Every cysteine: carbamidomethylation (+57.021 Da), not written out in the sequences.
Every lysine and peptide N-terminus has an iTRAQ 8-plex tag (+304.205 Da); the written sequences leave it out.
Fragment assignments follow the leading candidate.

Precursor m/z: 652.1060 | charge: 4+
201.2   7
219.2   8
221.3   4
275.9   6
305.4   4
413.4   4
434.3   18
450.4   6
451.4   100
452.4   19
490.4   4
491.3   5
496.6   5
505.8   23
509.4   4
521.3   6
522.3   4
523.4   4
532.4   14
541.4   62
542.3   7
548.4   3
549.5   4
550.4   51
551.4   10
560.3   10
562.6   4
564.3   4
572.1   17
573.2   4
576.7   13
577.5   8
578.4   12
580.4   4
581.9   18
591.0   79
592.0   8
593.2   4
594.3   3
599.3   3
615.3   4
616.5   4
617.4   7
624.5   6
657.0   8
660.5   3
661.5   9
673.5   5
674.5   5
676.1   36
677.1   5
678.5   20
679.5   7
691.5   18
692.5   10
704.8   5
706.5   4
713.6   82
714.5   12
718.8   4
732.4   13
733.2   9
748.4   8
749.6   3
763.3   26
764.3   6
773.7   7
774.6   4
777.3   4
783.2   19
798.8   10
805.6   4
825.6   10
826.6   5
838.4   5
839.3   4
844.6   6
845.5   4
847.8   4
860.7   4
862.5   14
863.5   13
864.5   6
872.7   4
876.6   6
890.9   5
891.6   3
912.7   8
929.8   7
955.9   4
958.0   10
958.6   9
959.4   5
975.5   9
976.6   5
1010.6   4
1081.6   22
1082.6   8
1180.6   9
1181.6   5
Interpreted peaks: 434.3 is b1 | 451.4 is y1 | 452.4 is y1 13C | 491.3 is b2 | 505.8 is b7++ | 532.4 is y2-H2O or b8-H2O++ | 541.4 is b8++ | 550.4 is y2 | 551.4 is y2 13C | 560.3 is b3-H2O | 572.1 is y7++ | 578.4 is b3 | 581.9 is b9-H2O++ | 591.0 is b9++ | 657.0 is y9++ | 661.5 is y3-NH3 | 673.5 is b4-H2O | 676.1 is b11++ | 678.5 is y3 | 679.5 is y3 13C | 691.5 is b4 | 692.5 is b4 13C | 713.6 is y10++ | 732.4 is b12++ | 748.4 is b5 | 749.6 is b5 13C | 763.3 is y11++ | 783.2 is b13++ | 798.8 is y12++ | 825.6 is y4 | 826.6 is y4 13C | 912.7 is y5 | 958.0 is y15++ | 1010.6 is b7 | 1081.6 is b8 | 1082.6 is b8 13C | 1180.6 is b9 | 1181.6 is b9 13C
Peptide: EGSIGDM[+15.9949]AVLGITESFQVK
Reliability: very strong
Monoisotopic mass: 2604.3930 Da
Mass error: +0.7 ppm
Share of listed intensity explained: 70%
Bonds covered: 17 of 18
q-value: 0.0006
From protein: T-complex protein 1 subunit beta (Cct2, Q5XIM9)
Measured neutral mass: 2604.395 Da
Order not shown by the fragments: D6-M7

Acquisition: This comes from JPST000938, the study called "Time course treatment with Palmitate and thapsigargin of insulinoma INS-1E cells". Organism: Rattus rattus. Recorded for this sample: material: INS-1E insulinoma cells; strain: INS-1E. Proteins were proteolysed with trypsin. Spectra were recorded on LTQ Orbitrap Velos using CID fragmentation. Expect fragment mass errors of up to 0.5 m/z.